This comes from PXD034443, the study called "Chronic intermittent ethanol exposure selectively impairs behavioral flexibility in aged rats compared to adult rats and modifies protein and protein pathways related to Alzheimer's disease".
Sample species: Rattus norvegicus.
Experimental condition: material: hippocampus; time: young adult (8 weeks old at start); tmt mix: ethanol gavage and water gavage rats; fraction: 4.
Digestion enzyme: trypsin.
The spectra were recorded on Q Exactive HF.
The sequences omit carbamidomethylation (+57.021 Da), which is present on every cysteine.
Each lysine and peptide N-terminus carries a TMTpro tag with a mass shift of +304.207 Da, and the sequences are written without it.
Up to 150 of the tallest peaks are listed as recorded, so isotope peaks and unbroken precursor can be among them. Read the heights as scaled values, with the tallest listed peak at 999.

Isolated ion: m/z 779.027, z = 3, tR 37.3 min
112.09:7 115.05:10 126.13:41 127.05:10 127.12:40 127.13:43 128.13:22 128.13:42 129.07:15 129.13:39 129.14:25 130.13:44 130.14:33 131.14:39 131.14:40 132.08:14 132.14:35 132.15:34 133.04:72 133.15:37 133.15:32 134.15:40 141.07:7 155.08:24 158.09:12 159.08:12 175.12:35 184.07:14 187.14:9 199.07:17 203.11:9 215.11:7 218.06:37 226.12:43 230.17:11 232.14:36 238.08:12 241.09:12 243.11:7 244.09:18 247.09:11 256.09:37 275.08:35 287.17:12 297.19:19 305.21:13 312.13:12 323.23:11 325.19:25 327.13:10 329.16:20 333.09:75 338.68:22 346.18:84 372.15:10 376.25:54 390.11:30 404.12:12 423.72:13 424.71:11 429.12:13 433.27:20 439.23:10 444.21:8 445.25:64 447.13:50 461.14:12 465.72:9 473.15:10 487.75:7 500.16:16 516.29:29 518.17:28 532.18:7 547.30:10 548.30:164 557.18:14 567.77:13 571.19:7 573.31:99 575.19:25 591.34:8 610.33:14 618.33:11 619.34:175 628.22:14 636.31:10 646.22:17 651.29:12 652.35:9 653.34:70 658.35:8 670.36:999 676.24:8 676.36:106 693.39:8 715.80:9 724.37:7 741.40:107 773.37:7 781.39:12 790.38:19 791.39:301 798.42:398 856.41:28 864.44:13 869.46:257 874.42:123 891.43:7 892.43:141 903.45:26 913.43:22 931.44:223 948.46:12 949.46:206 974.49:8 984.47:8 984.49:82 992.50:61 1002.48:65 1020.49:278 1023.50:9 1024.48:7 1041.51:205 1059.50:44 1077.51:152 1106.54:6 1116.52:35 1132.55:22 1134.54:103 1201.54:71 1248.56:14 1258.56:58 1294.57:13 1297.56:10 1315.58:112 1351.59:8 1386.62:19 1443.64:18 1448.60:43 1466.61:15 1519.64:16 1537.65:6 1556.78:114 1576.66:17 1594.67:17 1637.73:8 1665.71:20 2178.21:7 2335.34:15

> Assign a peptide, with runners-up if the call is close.
AGDAGDTGAGGCGDAGAPGAVNGR (prob. 99%)

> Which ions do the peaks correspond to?
| m/z | ion |
|---|---|
| 112.09 | immonium R-NH3 |
| 115.05 | int. GG |
| 126.13 | tag reporter |
| 127.12 | tag reporter |
| 127.13 | tag reporter |
| 128.13 | tag reporter |
| 128.13 | tag reporter |
| 129.07 | int. AG |
| 129.13 | tag reporter |
| 129.14 | tag reporter |
| 130.13 | tag reporter |
| 130.14 | tag reporter |
| 131.14 | tag reporter |
| 131.14 | tag reporter |
| 132.14 | tag reporter |
| 132.15 | tag reporter |
| 133.04 | immonium C(cam) |
| 133.15 | tag reporter |
| 133.15 | tag reporter |
| 134.15 | tag reporter |
| 141.07 | int. TG-H2O |
| 155.08 | int. PG |
| 158.09 | y1-NH3 |
| 159.08 | int. TG |
| 175.12 | y1 |
| 215.11 | y2-NH3 |
| 218.06 | int. GC |
| 226.12 | int. GAP |
| 232.14 | y2 |
| 243.11 | int. GAGG |
| 244.09 | int. GDA |
| 275.08 | int. GGC |
| 305.21 | whole tag |
| 325.19 | int. PGAV |
| 329.16 | y3-NH3 |
| 333.09 | int. CGD |
| 346.18 | y3 |
| 376.25 | b1 |
| 390.11 | int. GCGD |
| 404.12 | int. CGDA |
| 433.27 | b2 |
| 439.23 | int. PGAVN |
| 445.25 | y4 |
| 516.29 | y5 |
| 548.30 | b3 |
| 573.31 | y6 |
| 591.34 | a4 |
| 619.34 | b4 |
| 653.34 | y7-NH3 |
| 658.35 | b5-H2O |
| 670.36 | y7 |
| 676.36 | b5 |
| 724.37 | y8-NH3 |
| 741.40 | y8 |
| 773.37 | b6-H2O |
| 781.39 | y9-NH3 |
| 791.39 | b6 |
| 798.42 | y9 |
| 864.44 | a7 |
| 869.46 | y10 |
| 874.42 | b7-H2O |
| 892.43 | b7 |
| 931.44 | b8-H2O |
| 949.46 | b8 |
| 984.49 | y11 |
| 992.50 | a9 |
| 1002.48 | b9-H2O |
| 1020.49 | b9 |
| 1023.50 | y12-H2O |
| 1024.48 | y12-NH3 |
| 1041.51 | y12 |
| 1059.50 | b10-H2O |
| 1077.51 | b10 |
| 1106.54 | a11 |
| 1116.52 | b11-H2O |
| 1134.54 | b11 |
| 1201.54 | y13 |
| 1258.56 | y14 |
| 1294.57 | b12 |
| 1297.56 | y15-H2O |
| 1315.58 | y15 |
| 1351.59 | b13 |
| 1386.62 | y16 |
| 1443.64 | y17 |
| 1448.60 | b14-H2O |
| 1466.61 | b14 |
| 1519.64 | b15-H2O |
| 1537.65 | b15 |
| 1576.66 | b16-H2O |
| 1594.67 | b16 |
| 1665.71 | b17 |

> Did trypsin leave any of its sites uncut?
Missed cleavages: none.